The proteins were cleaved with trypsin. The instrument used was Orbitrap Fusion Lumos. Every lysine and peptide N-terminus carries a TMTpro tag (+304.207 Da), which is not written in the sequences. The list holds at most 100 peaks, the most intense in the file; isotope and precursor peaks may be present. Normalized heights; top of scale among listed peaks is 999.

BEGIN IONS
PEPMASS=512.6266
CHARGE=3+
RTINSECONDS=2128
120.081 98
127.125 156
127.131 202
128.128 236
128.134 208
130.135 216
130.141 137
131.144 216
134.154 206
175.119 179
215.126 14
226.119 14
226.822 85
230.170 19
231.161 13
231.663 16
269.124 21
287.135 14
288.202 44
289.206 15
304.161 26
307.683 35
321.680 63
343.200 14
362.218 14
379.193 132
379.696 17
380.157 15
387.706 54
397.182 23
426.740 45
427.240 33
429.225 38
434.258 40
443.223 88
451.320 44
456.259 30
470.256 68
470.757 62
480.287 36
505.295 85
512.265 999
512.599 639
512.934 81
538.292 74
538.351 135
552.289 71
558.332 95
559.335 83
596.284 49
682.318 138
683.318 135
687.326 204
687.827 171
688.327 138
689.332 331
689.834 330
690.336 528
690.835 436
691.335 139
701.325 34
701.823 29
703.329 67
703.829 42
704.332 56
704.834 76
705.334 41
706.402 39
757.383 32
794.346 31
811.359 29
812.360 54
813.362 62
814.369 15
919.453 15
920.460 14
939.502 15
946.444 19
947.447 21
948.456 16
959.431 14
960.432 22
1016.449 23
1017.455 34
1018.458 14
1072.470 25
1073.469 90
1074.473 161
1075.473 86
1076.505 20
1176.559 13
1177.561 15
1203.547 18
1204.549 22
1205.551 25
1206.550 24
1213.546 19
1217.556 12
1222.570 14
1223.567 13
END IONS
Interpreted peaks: y1 451.320 | y2 538.351 | b1 434.258 | b2 505.295 | b3(2+) 321.680 | b4 757.383 | b4(2+) 379.193 | b5(2+) 443.223 | tag reporter 127.125 | tag reporter 127.131 | tag reporter 128.128 | tag reporter 128.134 | tag reporter 130.135 | tag reporter 130.141 | tag reporter 131.144 | tag reporter 134.154 | b4(2+) iso1 379.696
Putative peptide: EAHDQISK
Match confidence: 99%
Close rivals: n/a
Observed mass: 1534.858 Da; Residues whose order the peaks leave open: none